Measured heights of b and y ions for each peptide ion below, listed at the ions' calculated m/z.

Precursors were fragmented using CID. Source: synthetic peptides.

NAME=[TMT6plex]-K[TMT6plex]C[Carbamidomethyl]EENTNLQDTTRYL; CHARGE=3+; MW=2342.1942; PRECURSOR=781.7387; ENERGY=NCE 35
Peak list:
295.165, 2 y2
374.233, 2 b2^2
438.754, 13 b3^2
451.266, 2 y3
503.276, 18 b4^2
552.314, 5 y4
560.297, 23 b5^2
562.291, 3 y9^2
587.428, 4 b1
610.821, 13 b6^2
653.362, 66 y5
667.842, 65 b7^2
669.836, 1 y11^2
724.384, 43 b8^2
768.389, 16 y6
788.414, 5 b9^2
845.927, 100 b10^2
876.501, 3 b3
878.894, 7 y14^2
896.447, 25 y7
946.975, 5 b12^2
1005.544, 4 b4
1009.531, 14 y8
1025.025, 3 b13^2
1106.557, 5 b14^2
1119.587, 3 b5
1123.574, 11 y9
1220.635, 1 b6
1224.622, 6 y10
1334.677, 1 b7
1338.665, 7 y11
1447.762, 1 b8
1467.707, 4 y12
1756.781, 1 y14
$$$$

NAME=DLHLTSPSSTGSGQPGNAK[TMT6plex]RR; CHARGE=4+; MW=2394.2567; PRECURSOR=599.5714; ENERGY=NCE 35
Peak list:
343.216, 4 y7^3
366.177, 44 b3
433.920, 4 y10^3
452.927, 15 y11^3
479.261, 19 b4
486.609, 30 y12^3
514.320, 41 y7^2
515.620, 37 y13^3
544.631, 11 y14^3
576.982, 22 y15^3
580.309, 30 b5
606.860, 30 y9^2
650.376, 41 y10^2
667.341, 11 b6
678.887, 100 y11^2
723.056, 41 y19^3
729.410, 37 y12^2
741.056, 4 b20^3
772.926, 30 y13^2
816.442, 15 y14^2
864.969, 19 y15^2
908.485, 7 y16^2
959.009, 7 y17^2
$$$$

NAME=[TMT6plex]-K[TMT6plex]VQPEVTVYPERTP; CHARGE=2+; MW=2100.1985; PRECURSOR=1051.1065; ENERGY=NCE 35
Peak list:
373.219, 10 y3
502.262, 4 y4
587.428, 78 b1
599.315, 38 y5
620.887, 18 b7^2
670.421, 18 b8^2
686.497, 44 b2
751.953, 14 b9^2
762.378, 36 y6
814.555, 100 b3
861.446, 10 y7
865.000, 4 b11^2
911.608, 2 b4
943.051, 96 b12^2
962.494, 28 y8
993.575, 70 b13^2
1040.651, 20 b5
1061.563, 34 y9
1139.719, 28 b6
1190.605, 10 y10
1240.767, 24 b7
1287.658, 88 y11
1339.835, 46 b8
1415.717, 28 y12
1502.898, 66 b9
1514.785, 48 y13
1728.994, 18 b11
$$$$

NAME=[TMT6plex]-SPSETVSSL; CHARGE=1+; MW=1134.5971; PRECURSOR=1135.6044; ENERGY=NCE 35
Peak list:
317.202, 2 b1
501.287, 6 b3
630.330, 43 b4
635.325, 1 y6
731.377, 74 b5
819.409, 38 y8
830.446, 100 b6
917.478, 64 b7
1004.510, 51 b8
$$$$

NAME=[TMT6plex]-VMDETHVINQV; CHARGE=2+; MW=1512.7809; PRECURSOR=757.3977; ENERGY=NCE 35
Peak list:
246.145, 1 y2
329.239, 1 b1
360.188, 5 y3
471.731, 29 b6^2
473.272, 4 y4
521.265, 27 b7^2
527.762, 1 y9^2
572.340, 3 y5
575.306, 9 b3
577.807, 20 b8^2
634.829, 36 b9^2
698.858, 100 b10^2
704.349, 8 b4
709.399, 5 y6
805.396, 7 b5
810.447, 3 y7
939.489, 3 y8
942.455, 11 b6
1041.524, 26 b7
1154.608, 24 b8
1185.557, 1 y10
1268.651, 3 b9
$$$$

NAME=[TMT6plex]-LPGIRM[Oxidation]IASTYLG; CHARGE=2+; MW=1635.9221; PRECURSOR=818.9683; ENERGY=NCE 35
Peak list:
343.254, 50 b1
643.379, 25 b10^2
724.910, 100 b11^2
781.452, 62 b12^2
1294.682, 62 y12
$$$$

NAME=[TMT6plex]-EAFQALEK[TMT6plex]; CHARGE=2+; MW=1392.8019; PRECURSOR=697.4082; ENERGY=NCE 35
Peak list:
345.223, 9 y4^2
359.213, 76 b1
376.276, 88 y1
409.253, 5 y5^2
430.250, 68 b2
482.787, 3 y6^2
505.318, 64 y2
518.305, 2 y7^2
577.318, 85 b3
618.402, 100 y3
705.377, 56 b4
776.414, 74 b5
817.498, 55 y5
889.498, 60 b6
964.567, 75 y6
1018.541, 83 b7
1035.604, 91 y7
$$$$

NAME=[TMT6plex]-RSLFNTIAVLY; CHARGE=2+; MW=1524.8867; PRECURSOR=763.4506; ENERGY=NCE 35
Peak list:
295.165, 4 y2
386.271, 1 b1
465.271, 2 y4
474.777, 8 b6^2
531.319, 18 b7^2
566.837, 95 b8^2
586.387, 3 b3
616.372, 100 b9^2
672.914, 78 b10^2
733.456, 4 b4
847.499, 1 b5
940.514, 2 y8
948.546, 2 b6
1061.630, 7 b7
1132.668, 11 b8
1231.736, 13 b9
$$$$

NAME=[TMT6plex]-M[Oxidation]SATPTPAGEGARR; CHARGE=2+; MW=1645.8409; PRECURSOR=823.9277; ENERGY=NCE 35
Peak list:
459.279, 64 y4
506.270, 18 y10^2
535.275, 18 b3
592.313, 18 y12^2
635.829, 18 y13^2
636.322, 36 b4
736.872, 55 b13^2
813.433, 9 y8
1011.533, 45 y10
1112.581, 18 y11
1188.577, 55 b10
1270.650, 18 y13
1472.736, 100 b13
$$$$

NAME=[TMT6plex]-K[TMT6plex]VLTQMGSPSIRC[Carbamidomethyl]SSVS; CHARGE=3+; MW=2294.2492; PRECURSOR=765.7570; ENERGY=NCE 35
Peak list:
292.150, 2 y3
294.218, 9 b1^2
343.752, 13 b2^2
379.182, 2 y4
400.294, 38 b3^2
404.703, 4 y7^2
448.219, 2 y8^2
450.818, 29 b4^2
496.745, 6 y9^2
514.847, 78 b5^2
539.213, 2 y5
540.261, 3 y10^2
568.772, 3 y11^2
580.367, 53 b6^2
587.428, 38 b1
608.878, 48 b7^2
634.292, 12 y12^2
652.394, 62 b8^2
686.497, 15 b2
695.314, 19 y6
698.321, 99 y13^2
700.920, 16 b9^2
744.436, 100 b10^2
748.845, 26 y14^2
799.581, 13 b3
800.978, 10 b11^2
805.387, 3 y15^2
808.398, 10 y7
854.921, 4 y16^2
879.029, 7 b12^2
895.430, 17 y8
900.628, 14 b4
959.044, 7 b13^2
992.483, 71 y9
1002.560, 14 b14^2
1028.687, 18 b5
1046.076, 19 b15^2
1079.515, 22 y10
1095.611, 7 b16^2
1136.536, 46 y11
1159.727, 4 b6
1216.749, 5 b7
1267.577, 16 y12
1303.781, 9 b8
1395.635, 4 y13
1496.683, 9 y14
1609.767, 2 y15
1708.836, 1 y16
$$$$

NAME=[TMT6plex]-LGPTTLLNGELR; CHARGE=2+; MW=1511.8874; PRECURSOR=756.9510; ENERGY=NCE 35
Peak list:
288.203, 35 y2
343.254, 33 b1
351.201, 1 y6^2
400.276, 22 b2
474.267, 5 y4
497.328, 1 b3
585.828, 1 y11^2
588.310, 10 y5
598.376, 7 b4
699.424, 19 b5
701.394, 14 y6
812.508, 29 b6
814.478, 11 y7
915.526, 11 y8
925.592, 27 b7
1016.573, 3 y9
1039.635, 16 b8
1096.656, 8 b9
1113.626, 42 y10
1170.648, 100 y11
1225.699, 62 b10
1338.783, 16 b11
$$$$

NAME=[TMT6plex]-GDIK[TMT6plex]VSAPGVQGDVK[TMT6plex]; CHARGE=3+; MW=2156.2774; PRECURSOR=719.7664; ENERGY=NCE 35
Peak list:
287.192, 1 b1
376.276, 19 y1
402.219, 23 b2
436.784, 15 b4^2
437.763, 2 y6^2
475.344, 70 y2
486.318, 16 b5^2
515.303, 36 b3
529.834, 45 b6^2
550.319, 7 y9^2
565.353, 54 b7^2
590.371, 8 y3
613.879, 7 b8^2
642.390, 24 b9^2
643.369, 16 y11^2
647.393, 39 y4
691.924, 46 b10^2
755.953, 38 b11^2
775.451, 26 y5
784.464, 7 b12^2
821.998, 7 y12^2
841.978, 100 b13^2
872.561, 6 b4
874.520, 7 y6
878.540, 39 y13^2
891.512, 12 b14^2
931.541, 10 y7
936.054, 2 y14^2
971.629, 7 b5
1028.594, 53 y8
1058.661, 7 b6
1099.631, 7 y9
1129.698, 25 b7
1186.663, 7 y10
1283.772, 1 b9
1285.731, 3 y11
1382.841, 2 b10
$$$$